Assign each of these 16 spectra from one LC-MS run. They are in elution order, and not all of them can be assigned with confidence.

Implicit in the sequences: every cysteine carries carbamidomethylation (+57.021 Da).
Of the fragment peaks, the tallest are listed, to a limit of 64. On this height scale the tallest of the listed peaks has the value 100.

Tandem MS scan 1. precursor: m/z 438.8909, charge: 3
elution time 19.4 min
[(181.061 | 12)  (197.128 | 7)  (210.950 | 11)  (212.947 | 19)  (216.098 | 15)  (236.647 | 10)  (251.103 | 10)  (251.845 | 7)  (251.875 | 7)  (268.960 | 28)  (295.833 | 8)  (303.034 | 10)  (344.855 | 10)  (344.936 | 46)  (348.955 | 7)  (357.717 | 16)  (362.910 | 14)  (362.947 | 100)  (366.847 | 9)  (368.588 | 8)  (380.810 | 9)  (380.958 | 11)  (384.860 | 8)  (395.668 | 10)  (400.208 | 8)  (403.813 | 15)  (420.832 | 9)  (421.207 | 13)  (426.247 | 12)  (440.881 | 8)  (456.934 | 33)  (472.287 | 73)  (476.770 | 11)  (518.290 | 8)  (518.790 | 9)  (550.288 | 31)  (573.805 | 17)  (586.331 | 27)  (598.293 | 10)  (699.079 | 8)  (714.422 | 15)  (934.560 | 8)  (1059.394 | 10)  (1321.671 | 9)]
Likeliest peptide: SQM(ox)THKNPSLR (near certain, 99%)
Precursor mass error: -0.1 ppm | Bond coverage: 6 of 10
Peak labels:
ion	m/z
b2	216.098
y4++	236.647
y6++	357.717
y7++	426.247
y4	472.287
y8++	476.770
y9-CH4SO++	518.290
y9-CH4SO++ isotope	518.790
y9++	550.288
y5	586.331
y6	714.422

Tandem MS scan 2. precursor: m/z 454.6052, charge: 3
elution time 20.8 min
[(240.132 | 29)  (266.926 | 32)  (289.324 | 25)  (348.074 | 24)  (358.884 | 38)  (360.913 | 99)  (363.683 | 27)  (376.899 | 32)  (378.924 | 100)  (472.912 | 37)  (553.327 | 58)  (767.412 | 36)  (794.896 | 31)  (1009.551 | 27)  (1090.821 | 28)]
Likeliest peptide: KQPLKHNVIER (toss-up, 60%)
Peak labels:
ion	m/z
b2-NH3	240.132
y9++	553.327
y6	767.412

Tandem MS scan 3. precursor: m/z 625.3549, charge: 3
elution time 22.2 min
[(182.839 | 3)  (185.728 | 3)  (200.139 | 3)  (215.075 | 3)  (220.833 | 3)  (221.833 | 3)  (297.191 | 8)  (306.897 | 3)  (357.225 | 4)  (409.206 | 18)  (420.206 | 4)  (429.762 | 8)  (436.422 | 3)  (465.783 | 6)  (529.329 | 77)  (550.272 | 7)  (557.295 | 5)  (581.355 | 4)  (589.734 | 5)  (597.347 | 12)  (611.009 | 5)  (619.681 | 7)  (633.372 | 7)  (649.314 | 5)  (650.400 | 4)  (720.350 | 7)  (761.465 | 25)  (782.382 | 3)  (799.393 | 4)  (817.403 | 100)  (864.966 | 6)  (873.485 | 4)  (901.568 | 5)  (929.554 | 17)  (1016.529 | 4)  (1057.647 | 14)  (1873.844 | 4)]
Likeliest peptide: TVRIYKPAKPATQSGEK (near certain, 99%)
Precursor mass error: +0.4 ppm | Bond coverage: 9 of 16
Peak labels:
ion	m/z
int(AK)	200.139
int(KPA)	297.191
b3	357.225
y8++	409.206
y4	420.206
b7++	429.762
b9++	529.329
y11++	557.295
parent-NH3+++	619.681
b5	633.372
y6	649.314
y7	720.350
b6	761.465
y8-H2O	799.393
y8	817.403
b8	929.554
y10	1016.529
b9	1057.647

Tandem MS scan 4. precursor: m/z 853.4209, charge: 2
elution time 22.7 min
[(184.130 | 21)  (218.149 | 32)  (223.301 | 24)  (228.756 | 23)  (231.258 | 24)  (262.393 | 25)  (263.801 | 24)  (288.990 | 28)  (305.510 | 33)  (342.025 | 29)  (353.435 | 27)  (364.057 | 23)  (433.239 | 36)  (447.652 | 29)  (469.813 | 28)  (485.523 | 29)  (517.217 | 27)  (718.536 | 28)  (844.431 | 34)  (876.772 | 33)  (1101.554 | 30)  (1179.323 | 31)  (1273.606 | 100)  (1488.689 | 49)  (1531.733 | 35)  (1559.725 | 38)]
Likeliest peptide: IRAEEVSSSAAGDSQAK (very likely, 90%)
Precursor mass error: -0.4 ppm | Bond coverage: 4 of 16
Peak labels:
ion	m/z
y2	218.149
y4	433.239
b11	1101.554
b13	1273.606
b15	1488.689
a16	1531.733
b16	1559.725

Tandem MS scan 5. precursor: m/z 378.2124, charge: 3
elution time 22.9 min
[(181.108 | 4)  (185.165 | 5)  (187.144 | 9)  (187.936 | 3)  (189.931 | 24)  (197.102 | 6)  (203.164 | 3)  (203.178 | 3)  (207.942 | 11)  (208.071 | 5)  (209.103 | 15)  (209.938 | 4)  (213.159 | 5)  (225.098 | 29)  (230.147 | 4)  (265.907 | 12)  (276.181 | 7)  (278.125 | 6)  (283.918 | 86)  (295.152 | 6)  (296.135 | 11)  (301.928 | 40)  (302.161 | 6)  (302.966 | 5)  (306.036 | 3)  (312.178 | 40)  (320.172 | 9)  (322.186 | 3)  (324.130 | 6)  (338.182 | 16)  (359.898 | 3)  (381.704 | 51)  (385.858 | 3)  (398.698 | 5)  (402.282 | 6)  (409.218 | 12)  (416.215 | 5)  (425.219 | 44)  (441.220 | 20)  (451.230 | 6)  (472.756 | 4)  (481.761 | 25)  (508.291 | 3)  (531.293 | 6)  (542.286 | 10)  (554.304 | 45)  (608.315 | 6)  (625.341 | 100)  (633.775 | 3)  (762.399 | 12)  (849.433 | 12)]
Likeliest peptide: AVLSHAIEHR (near certain, 99%)
Precursor mass error: +0.4 ppm | Bond coverage: 8 of 9
Peak labels:
ion	m/z
int(HA-CO)	181.108
int(VL-CO)	185.165
int(SH-CO)	197.102
int(HA)	209.103
int(VL)	213.159
int(SH)	225.098
int(SHA-H2O)	278.125
y2-NH3	295.152
int(SHA)	296.135
y2	312.178
int(LSH-H2O)	320.172
int(HAI)	322.186
int(LSH)	338.182
y6++	381.704
int(LSHA)	409.218
y7-H2O++	416.215
y7++	425.219
y3	441.220
int(HAIE)	451.230
y8-H2O++	472.756
y8++	481.761
b5	508.291
y9++	531.293
y4	554.304
y5-NH3	608.315
y5	625.341
y6	762.399
y7	849.433

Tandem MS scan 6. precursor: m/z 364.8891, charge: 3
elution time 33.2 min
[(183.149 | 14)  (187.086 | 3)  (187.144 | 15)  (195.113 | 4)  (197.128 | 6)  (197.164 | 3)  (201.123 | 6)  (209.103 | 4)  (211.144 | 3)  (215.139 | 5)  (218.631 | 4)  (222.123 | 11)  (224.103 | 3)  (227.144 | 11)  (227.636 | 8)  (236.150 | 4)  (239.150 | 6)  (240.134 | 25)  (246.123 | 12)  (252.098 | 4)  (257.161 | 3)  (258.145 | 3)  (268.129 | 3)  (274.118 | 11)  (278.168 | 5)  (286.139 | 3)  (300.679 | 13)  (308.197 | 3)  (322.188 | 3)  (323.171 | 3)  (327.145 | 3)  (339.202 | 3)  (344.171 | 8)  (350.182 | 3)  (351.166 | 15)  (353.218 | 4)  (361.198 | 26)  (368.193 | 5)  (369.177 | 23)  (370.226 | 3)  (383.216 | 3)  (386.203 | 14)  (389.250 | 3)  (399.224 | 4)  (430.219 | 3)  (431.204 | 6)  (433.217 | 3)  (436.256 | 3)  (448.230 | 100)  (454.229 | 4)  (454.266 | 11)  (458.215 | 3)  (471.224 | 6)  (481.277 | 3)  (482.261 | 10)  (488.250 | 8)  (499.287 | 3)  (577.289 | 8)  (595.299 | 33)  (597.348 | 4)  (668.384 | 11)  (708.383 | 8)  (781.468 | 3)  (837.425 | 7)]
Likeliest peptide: TLPIATIAHR (very likely, 90%)
Precursor mass error: +0.3 ppm | Bond coverage: 4 of 9
Peak labels:
ion	m/z
a2	187.144
b2-H2O	197.128
b2	215.139
y3	383.216
y5	597.348
y6	668.384
Likely co-fragmented peptide: QKEIFSWR (3+, m/z 365.20): b2 257.161, y2 361.198, b3 386.203, y3 448.230, b4 499.287, y4 595.299, y5 708.383, y6 837.425

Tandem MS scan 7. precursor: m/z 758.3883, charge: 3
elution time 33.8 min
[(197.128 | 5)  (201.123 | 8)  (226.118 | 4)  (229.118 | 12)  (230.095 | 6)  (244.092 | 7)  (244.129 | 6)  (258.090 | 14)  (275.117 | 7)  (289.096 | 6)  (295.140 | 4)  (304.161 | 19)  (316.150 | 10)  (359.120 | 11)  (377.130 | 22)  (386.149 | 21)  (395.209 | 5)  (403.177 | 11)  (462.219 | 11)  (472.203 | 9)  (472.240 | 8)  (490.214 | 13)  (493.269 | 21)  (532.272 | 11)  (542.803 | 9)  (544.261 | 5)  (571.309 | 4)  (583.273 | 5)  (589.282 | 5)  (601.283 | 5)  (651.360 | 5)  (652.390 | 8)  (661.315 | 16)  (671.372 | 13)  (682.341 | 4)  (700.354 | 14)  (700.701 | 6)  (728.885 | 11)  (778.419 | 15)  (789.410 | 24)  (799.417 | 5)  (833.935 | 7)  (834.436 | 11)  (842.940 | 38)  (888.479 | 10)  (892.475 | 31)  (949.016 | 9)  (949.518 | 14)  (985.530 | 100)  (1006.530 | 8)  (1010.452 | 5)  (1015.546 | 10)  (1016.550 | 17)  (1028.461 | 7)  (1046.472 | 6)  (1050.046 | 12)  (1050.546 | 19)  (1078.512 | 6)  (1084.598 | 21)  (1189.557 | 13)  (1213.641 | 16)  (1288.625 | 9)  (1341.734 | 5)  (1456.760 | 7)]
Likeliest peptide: SSSDLVEVDKEVPVKEVEER (near certain, 99%)
Precursor mass error: -0.2 ppm | Bond coverage: 16 of 19
Peak labels:
ion	m/z
int(VP)	197.128
int(DL-CO)	201.123
int(DL)	229.118
b3-H2O	244.092
int(DK)	244.129
y2	304.161
int(SDL)	316.150
b4-H2O	359.120
b4	377.130
y6++	395.209
a5	462.219
b5-H2O	472.203
int(EVDK)	472.240
b5	490.214
y8++	493.269
y4	532.272
y9++	542.803
b6	589.282
y5	661.315
y11++	671.372
y12++	728.885
y13++	778.419
y6	789.410
y14-H2O++	833.935
y14-H2O++ isotope	834.436
y14++	842.940
y7	888.479
y15++	892.475
y16++	949.016
y16++ isotope	949.518
y8	985.530
y17++	1006.530
y18++	1050.046
y18++ isotope	1050.546
y9	1084.598
b11	1189.557
y10	1213.641
b12	1288.625
y11	1341.734
y12	1456.760

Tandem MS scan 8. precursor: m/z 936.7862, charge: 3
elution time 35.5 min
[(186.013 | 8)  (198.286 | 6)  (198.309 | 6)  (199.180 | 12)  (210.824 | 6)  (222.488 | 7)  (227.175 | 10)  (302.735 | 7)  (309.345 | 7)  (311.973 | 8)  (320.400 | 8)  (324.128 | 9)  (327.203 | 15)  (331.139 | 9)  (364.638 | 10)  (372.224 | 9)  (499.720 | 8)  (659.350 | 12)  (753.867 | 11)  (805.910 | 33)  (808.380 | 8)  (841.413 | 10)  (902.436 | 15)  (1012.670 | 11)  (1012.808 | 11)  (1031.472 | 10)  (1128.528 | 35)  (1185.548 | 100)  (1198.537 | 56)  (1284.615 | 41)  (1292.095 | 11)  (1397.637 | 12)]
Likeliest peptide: LLEEHADQFDPTKVGPEGGEEVQGAR (very likely, 90%)
Precursor mass error: +0.2 ppm | Bond coverage: 9 of 25
Peak labels:
ion	m/z
a2	199.180
b2	227.175
int(HAD)	324.128
int(PTK)	327.203
y6	659.350
b13-H2O++	753.867
y16++	805.910
b7	808.380
y9	902.436
y10	1031.472
y11	1128.528
y12	1185.548
b10	1198.537
y13	1284.615

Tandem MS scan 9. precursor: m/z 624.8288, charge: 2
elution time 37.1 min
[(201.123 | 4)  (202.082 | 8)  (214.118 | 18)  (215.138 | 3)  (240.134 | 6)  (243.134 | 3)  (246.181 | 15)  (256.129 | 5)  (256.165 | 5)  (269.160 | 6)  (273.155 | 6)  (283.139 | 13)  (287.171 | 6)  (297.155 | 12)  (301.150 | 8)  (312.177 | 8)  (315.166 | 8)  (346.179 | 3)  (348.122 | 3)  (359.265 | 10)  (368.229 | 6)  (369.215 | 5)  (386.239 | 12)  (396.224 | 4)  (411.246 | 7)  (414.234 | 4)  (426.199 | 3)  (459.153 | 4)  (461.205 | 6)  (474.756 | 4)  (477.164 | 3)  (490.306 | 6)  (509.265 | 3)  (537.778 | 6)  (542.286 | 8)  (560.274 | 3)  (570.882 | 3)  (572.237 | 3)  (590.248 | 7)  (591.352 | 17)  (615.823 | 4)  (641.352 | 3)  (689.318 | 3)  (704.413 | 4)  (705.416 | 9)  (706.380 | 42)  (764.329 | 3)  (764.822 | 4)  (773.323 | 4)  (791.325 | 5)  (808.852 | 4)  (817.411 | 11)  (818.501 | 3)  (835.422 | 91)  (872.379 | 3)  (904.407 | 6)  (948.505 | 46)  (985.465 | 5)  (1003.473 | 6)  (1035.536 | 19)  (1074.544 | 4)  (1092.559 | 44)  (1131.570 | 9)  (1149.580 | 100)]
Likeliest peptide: VGGSLEDTMLVK (near certain, 99%)
Precursor mass error: -0.1 ppm | Bond coverage: 10 of 11
Peak labels:
ion	m/z
int(SL)	201.123
int(GGS)	202.082
b3	214.118
int(LE-CO)	215.138
int(LE)	243.134
y2	246.181
a4	273.155
b4-H2O	283.139
b4	301.150
int(GGSL)	315.166
int(TML)	346.179
int(DTM)	348.122
y3	359.265
a5	386.239
b5-H2O	396.224
b5	414.234
int(DTML)	461.205
y8++	474.756
int(EDTM)	477.164
y4	490.306
y9-H2O++	509.265
y10-H2O++	537.778
y5	591.352
parent-H2O++	615.823
y6	706.380
y7-H2O	817.411
y7	835.422
b9-H2O	872.379
y8	948.505
b10-H2O	985.465
b10	1003.473
y9	1035.536
y10-H2O	1074.544
y10	1092.559
y11-H2O	1131.570
y11	1149.580

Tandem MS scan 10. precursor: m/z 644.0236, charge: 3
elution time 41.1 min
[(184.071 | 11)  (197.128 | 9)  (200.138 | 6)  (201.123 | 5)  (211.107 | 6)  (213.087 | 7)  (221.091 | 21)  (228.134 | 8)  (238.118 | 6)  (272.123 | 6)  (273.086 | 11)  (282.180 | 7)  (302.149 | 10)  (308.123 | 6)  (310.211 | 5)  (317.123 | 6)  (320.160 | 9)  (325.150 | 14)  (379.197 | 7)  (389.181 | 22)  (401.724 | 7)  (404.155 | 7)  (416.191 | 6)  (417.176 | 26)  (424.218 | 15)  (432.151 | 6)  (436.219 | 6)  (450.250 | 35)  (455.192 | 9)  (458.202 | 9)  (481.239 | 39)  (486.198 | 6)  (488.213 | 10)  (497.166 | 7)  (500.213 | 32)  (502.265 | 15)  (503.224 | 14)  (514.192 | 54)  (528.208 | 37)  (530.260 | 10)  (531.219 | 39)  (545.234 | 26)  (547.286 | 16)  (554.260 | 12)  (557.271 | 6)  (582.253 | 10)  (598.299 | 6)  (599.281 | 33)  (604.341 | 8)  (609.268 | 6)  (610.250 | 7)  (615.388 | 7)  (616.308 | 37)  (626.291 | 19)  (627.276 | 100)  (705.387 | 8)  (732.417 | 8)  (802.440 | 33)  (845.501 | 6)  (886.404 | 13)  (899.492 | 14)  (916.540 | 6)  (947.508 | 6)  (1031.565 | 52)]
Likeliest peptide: AFLRPFIADPPTSTLQR (very likely, 90%)
Precursor mass error: +0.9 ppm | Bond coverage: 7 of 16
Peak labels:
ion	m/z
y7++	401.724
y8++	450.250
y5	604.341
y6	705.387
b6	732.417
y7	802.440
b7	845.501
y8	899.492
b8	916.540
b9	1031.565

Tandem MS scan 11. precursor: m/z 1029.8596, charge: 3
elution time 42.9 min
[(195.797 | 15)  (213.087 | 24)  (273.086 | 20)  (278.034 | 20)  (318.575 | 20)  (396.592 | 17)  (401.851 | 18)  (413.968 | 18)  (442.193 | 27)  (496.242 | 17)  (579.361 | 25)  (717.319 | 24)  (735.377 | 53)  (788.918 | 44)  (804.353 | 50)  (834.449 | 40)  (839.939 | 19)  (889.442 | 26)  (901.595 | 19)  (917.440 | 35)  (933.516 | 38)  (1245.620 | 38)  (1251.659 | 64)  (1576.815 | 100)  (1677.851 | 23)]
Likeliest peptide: VVDQHGVVVDQSFTPDLSDEEVIKLYR (very likely, 90%)
Precursor mass error: +0.3 ppm | Bond coverage: 7 of 26
Peak labels:
ion	m/z
int(PD)	213.087
y4	579.361
b7	735.377
y13++	788.918
b8	834.449
b9	933.516
b12-H2O	1245.620
y10	1251.659
y13	1576.815
y14	1677.851

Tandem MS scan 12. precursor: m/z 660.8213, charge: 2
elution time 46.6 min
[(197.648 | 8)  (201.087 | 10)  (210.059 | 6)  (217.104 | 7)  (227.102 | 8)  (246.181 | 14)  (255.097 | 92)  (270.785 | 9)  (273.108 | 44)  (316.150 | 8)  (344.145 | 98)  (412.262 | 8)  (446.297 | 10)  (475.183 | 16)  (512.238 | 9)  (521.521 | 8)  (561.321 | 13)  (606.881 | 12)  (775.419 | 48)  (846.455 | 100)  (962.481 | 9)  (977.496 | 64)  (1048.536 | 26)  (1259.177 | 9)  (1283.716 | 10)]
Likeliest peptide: (ac)-TEAMADVDSIVK (near certain, 99%)
Precursor mass error: +0.1 ppm | Bond coverage: 7 of 11
Peak labels:
ion	m/z
int(EA)	201.087
y2	246.181
b2-H2O	255.097
b2	273.108
a3	316.150
b3	344.145
y4	446.297
b4	475.183
y5	561.321
y7	775.419
y8	846.455
y9	977.496
y10	1048.536

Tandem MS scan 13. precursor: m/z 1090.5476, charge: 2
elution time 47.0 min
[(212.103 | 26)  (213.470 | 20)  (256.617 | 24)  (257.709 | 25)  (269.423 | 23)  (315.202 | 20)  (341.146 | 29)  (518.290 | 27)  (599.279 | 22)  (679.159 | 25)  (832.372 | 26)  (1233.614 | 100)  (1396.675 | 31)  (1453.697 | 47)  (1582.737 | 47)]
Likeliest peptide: LSINAVEGYPLEDFSAEAVR (toss-up, 60%)
Peak labels:
ion	m/z
y11	1233.614
y12	1396.675
y13	1453.697
y14	1582.737

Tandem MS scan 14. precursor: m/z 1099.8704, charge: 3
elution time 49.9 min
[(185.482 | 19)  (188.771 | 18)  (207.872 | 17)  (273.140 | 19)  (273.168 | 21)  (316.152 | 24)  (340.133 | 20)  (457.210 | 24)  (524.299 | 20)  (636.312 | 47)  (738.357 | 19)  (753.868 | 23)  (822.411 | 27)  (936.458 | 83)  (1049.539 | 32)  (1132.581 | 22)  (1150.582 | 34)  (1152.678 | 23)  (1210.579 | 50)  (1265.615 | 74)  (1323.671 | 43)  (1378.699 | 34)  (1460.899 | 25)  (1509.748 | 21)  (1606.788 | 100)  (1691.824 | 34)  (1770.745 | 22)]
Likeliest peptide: SLPTSYNKDLQESVEPMIDTINSVSTCLR (very likely, 90%)
Precursor mass error: -0.3 ppm | Bond coverage: 9 of 28
Peak labels:
ion	m/z
int(ESV)	316.152
int(VEPM)	457.210
y5	636.312
y7	822.411
y8	936.458
y9	1049.539
y10-H2O	1132.581
y10	1150.582
y11	1265.615
y12	1378.699
y13	1509.748
y14	1606.788
b15	1691.824

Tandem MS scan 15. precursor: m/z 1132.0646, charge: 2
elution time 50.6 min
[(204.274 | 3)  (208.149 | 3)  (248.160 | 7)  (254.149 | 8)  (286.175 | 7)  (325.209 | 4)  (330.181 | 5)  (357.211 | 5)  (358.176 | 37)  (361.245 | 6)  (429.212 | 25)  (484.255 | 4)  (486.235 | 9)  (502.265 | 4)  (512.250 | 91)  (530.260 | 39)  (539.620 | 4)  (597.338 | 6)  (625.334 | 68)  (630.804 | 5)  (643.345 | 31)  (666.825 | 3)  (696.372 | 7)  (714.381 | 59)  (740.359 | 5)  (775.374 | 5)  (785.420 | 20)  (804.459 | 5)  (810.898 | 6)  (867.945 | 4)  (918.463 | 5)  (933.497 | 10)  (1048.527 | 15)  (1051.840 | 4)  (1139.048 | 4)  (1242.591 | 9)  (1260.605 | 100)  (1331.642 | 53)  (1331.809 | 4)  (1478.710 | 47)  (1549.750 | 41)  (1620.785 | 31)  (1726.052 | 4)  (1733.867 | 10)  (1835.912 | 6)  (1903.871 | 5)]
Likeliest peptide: (pyro)-QFVATLAAFAPDDESRAELTK (near certain, 99%)
Precursor mass error: -1.0 ppm | Bond coverage: 13 of 20
Peak labels:
ion	m/z
y2	248.160
int(ATL)	286.175
a3	330.181
int(ATLA)	357.211
b3	358.176
y3	361.245
b4	429.212
a5	502.265
b5-H2O	512.250
b5	530.260
b6-H2O	625.334
y11++	630.804
b6	643.345
b7-H2O	696.372
b7	714.381
y14++	775.374
b8	785.420
y7	804.459
y15++	810.898
y8	933.497
y9	1048.527
y11-H2O	1242.591
y11	1260.605
y12	1331.642
y13	1478.710
y14	1549.750
y15	1620.785
y16	1733.867

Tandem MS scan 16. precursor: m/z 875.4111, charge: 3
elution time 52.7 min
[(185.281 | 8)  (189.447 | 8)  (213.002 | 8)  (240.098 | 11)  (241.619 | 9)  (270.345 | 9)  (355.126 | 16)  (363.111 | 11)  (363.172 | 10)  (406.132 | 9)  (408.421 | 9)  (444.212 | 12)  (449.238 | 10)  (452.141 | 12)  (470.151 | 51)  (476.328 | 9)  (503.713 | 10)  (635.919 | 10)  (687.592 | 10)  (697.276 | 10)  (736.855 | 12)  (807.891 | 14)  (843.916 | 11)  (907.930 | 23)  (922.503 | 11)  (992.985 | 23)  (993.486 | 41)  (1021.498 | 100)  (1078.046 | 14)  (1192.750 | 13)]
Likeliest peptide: (pyro)-QQDDLGGLEAAAAEAAEAAAEEARQR (very likely, 90%)
Precursor mass error: +0.2 ppm | Bond coverage: 9 of 25
Peak labels:
ion	m/z
b2	240.098
b3	355.126
b4-H2O	452.141
b4	470.151
b7	697.276
y14++	736.855
y16++	807.891
y18++	907.930
y20++	992.985
y20++ isotope	993.486
y21++	1021.498
y22++	1078.046

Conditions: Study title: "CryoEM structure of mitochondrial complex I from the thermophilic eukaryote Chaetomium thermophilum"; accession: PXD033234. The sample material stems from Thermochaetoides thermophila. Purified complex I reduced with TCEP, alkylated with IAA, digested on S-Trap, C18 desalted; nanoLC on 50 cm C18 column, 45 min gradient, Orbitrap Fusion Lumos data-dependent HCD. Conditions of this sample: material: purified mitochondrial complex I. Proteolysis: trypsin. Instrument: Orbitrap Fusion Lumos, HCD.